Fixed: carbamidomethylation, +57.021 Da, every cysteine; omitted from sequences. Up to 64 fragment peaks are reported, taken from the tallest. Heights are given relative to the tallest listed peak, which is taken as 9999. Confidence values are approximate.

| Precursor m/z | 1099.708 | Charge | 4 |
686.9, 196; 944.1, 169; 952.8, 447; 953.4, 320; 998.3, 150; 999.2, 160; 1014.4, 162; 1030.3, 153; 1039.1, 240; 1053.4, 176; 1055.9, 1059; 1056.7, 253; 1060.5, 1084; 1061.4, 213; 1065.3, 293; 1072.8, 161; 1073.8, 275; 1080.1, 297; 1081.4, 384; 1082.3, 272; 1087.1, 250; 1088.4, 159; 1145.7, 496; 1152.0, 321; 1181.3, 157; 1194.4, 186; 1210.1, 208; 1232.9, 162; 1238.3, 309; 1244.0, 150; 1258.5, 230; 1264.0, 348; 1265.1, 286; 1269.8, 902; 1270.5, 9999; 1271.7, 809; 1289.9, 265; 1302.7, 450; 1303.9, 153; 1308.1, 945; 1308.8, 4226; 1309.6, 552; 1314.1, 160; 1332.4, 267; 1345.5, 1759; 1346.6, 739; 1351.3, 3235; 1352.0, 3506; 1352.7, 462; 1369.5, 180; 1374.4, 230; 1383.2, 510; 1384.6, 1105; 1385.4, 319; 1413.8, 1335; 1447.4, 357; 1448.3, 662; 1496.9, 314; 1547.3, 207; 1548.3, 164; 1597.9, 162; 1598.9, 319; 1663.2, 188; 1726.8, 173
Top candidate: SASVEDPEEEETTVETEDEEFEHFIDEDEFEGFEKDK (confident)
Theoretical neutral mass: 4394.8034 Da; Bond coverage: 9 of 36; Observed mass: 4394.803 Da; Order not fixed by the main ion series: S1-S3, P7-T12, E15-T16, E17-D18, E19-K37
Matched peaks: {"y19 2+": 1210.1, "y31 3+": 1269.8, "y32 3+": 1308.1, "y21 2+": 1332.4, "y33 3+": 1351.3, "y34 3+": 1384.6, "y23 2+": 1447.4, "y24 2+": 1496.9, "y25 2+": 1547.3}

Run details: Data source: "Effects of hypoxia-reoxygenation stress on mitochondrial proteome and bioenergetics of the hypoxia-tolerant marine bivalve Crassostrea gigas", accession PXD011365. The sample material stems from Magallana gigas. Sample details: material: gill mitochondria; extract: phosphoprotein-enriched mitochondrial proteins. Enzyme used for proteolysis: trypsin. Low-resolution MS/MS; allow 0.5 m/z on fragment masses.